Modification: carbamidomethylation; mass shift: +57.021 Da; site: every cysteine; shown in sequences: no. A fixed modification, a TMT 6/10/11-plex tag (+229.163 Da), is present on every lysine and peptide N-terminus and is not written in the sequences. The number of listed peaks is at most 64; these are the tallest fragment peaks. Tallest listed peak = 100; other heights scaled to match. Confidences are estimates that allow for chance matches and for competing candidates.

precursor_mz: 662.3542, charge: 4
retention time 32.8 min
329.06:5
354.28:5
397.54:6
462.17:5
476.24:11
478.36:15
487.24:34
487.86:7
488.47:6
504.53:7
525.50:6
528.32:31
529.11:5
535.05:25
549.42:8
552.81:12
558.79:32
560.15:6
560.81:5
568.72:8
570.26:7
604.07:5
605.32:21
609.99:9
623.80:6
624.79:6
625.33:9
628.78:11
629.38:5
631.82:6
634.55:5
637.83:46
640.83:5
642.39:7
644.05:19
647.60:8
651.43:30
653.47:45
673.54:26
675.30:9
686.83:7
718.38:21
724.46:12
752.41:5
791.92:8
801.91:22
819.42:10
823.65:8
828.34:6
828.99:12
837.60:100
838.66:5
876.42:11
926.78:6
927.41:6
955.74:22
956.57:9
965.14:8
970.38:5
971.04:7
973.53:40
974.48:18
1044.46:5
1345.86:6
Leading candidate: LLNHSELTHAPCAPGTLETLSR
Assignment confidence: near certain, 99%
PTMs: only the fixed ones
Molecular formula: C111[13C]4H189N32[15N]O36S
Calculated monoisotopic mass: 2645.3798 Da
Precursor mass error: +3.0 ppm
Share of listed intensity explained: 59%
Bonds covered: 11 of 21
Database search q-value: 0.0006
Source protein: Serine/threonine kinase YeaG (yeaG, P0ACY5)
Organism: Escherichia coli
Precursor neutral mass: 2645.388 Da
What each peak is: 354.28 [b_4(2+)] | 476.24 [y_4] | 487.24 [y_9(2+)] | 535.05 [b_12(3+)] | 558.79 [b_13(3+)] | 570.26 [b_3] | 605.32 [y_5] | 609.99 [b_15(3+)] | 637.83 [b_9(2+)] | 642.39 [y_12-H2O(2+)] | 647.60 [y_18(3+)] | 651.43 [y_12(2+)] | 673.54 [b_10(2+)] | 686.83 [y_13(2+)] | 718.38 [y_6] | 724.46 [b_18(3+)] | 801.91 [b_12(2+)] | 819.42 [y_7] | 837.60 [b_13(2+)] | 876.42 [y_8] | 965.14 [b_16(2+)] | 970.38 [y_18(2+)] | 973.53 [y_9] | 974.48 [y_9 isotope] | 1044.46 [y_10]

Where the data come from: Sample from Escherichia coli. Experimental condition: strain: DH5-alpha; material: cell lysate digest; medium: LB broth. The digesting enzyme was trypsin. The mass spectrometer used was Orbitrap Fusion, with CID as the fragmentation method. Fragment m/z values are accurate only to about 0.5.